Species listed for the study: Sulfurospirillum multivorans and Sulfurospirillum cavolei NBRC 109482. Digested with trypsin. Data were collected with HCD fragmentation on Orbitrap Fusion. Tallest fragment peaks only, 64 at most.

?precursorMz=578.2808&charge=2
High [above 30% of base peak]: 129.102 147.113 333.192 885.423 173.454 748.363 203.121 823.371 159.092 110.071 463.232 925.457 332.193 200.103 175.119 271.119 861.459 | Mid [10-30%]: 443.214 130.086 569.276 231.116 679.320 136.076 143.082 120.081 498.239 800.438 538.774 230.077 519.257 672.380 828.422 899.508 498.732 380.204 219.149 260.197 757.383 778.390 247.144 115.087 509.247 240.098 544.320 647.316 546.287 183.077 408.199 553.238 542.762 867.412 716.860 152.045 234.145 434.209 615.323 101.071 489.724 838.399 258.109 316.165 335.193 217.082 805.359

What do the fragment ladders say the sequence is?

With m/z 578.2808 and charge 2+, the precursor has a neutral mass of 1154.547 Da.

y series, read from the C-terminus, beginning at water plus a proton (19.018):
y1 147.113: +128.095 = K
y2 333.192: +186.079 = W
y ion 519.257: +186.065 = a gap that fits W, or A + D, or E + G (order open)
y ion 647.316: +128.059 = Q
y ion 748.363: +101.047 = T
y ion 885.423: +137.060 = H
From the final y ion to the full peptide (MH+): 270.13 = a gap that fits N + R (order open)

Here is the b series, read from the N-terminus and starting from a proton (1.007):
b2 143.082: +142.075 = perhaps A + A
b4 408.199: +265.117 = a gap that fits H + Q (order open)
b5 509.247: +101.048 = T
b ion 823.371: +314.124 = a gap that fits Q + W (order open)
Between the last b ion and the whole peptide (MH+ - H2O): 314.17 = a gap that fits K + W (order open)

Given the precursor mass, the b ion at 143.082 and the y ion at 885.423 break bonds that are 128.06 apart: Q

These singly charged ions give only part of the sequence: [142.075]QHTQ[186.065]WK.

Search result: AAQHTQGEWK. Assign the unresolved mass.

AA accounts for the 142.075 gap (calc. 142.074).
GE accounts for the 186.065 gap (calc. 186.064).
Calculated mass 1154.547 Da; observed 1154.547 Da.

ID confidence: 99%
Peak labels: 101.071 [immonium Q], 110.071 [immonium H], 115.087 [a2], 129.102 [y1-H2O], 130.086 [y1-NH3], 143.082 [b2], 147.113 [y1], 159.092 [immonium W], 200.103 [AQ internal], 316.165 [y2-NH3], 333.192 [y2], 380.204 [a4], 408.199 [b4], 434.209 [y7-H2O^2], 443.214 [y7^2], 498.239 [y8-H2O^2], 498.732 [y8-NH3^2], 509.247 [b5], 519.257 [y4], 542.762 [y9^2], 569.276 [parent-H2O^2], 647.316 [y5], 748.363 [y6], 805.359 [b8-H2O], 823.371 [b8], 867.412 [y7-H2O], 885.423 [y7]